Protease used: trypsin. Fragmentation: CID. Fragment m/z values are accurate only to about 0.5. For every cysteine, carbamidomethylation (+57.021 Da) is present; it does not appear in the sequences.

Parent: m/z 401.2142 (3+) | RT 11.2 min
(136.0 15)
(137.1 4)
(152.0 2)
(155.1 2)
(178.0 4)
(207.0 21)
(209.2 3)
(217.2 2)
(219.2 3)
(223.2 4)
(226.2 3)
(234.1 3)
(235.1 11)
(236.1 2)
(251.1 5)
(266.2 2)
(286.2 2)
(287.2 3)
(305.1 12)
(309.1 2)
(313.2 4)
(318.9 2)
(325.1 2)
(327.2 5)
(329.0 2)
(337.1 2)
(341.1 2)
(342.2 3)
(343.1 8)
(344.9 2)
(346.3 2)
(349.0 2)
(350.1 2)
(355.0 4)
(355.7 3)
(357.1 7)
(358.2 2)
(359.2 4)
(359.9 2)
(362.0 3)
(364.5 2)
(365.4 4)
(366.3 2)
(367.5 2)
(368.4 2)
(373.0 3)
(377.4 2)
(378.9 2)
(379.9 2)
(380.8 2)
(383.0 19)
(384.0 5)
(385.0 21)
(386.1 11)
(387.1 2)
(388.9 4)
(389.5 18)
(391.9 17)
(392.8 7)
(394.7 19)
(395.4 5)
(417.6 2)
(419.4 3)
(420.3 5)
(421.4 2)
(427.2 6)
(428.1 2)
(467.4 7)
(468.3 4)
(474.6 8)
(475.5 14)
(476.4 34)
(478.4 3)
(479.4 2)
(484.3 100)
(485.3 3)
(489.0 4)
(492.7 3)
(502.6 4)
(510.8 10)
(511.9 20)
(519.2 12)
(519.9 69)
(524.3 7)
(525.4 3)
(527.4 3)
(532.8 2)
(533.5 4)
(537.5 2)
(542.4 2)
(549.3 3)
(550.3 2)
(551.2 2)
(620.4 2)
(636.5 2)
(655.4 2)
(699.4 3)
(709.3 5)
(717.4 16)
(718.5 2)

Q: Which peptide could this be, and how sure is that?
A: YANK[Label:13C(6)15N(2)]PAEGHAK[Label:13C(6)15N(2)] - 0.99

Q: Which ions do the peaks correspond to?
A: 136.0: Y immonium, 207.0: a2, 226.2: y2, 235.1: b2, 391.9: b7²⁺, 484.3: y9²⁺, 510.8: y10-H2O²⁺, 519.9: y10²⁺, 549.3: y5, 717.4: y7, 718.5: y7 iso1

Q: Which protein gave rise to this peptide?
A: Large ribosomal subunit protein uL3 (rplC, A6QJ92), residues 68 to 78.

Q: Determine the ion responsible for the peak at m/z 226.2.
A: m/z 226.2 is labelled y2, which refers to the last 2 residues (AK), charge 1+.